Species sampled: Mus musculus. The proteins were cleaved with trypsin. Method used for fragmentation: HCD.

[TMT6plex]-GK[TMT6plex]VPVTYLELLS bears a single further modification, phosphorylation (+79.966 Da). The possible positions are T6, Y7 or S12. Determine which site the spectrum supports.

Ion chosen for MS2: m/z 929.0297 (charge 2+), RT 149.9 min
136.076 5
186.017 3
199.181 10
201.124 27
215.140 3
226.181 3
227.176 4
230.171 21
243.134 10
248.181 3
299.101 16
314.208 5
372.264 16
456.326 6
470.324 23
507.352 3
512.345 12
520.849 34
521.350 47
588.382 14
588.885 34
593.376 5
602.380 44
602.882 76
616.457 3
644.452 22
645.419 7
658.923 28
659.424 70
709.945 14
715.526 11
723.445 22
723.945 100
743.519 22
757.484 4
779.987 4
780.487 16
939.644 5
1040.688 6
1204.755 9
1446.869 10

Putting the modification on S12 matches b7 2+ at 602.380, b8 2+ at 658.923 and b9 2+ at 723.445; putting it on Y7 does not. The assignment to S12 agrees with b6 2+ at 520.849, b7 2+ at 602.380 and b8 2+ at 658.923, while the assignment to T6 does not. Assigned site S12: [TMT6plex]-GK[TMT6plex]VPVTYLELLS[Phospho].

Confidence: 0.99
Assignments: 602.380 -> b7 2+; 520.849 -> b6 2+; 658.923 -> b8 2+; 201.124 -> y2-H3PO4; 743.519 -> b3; 723.445 -> b9 2+; 644.452 -> b2; 230.171 -> cleaved tag; 299.101 -> y2; 715.526 -> a3; 1040.688 -> b6; 593.376 -> b7-H2O 2+; 939.644 -> b5; 136.076 -> imm(Y); 314.208 -> y3-H3PO4; 779.987 -> b10 2+; 186.017 -> y1; 616.457 -> a2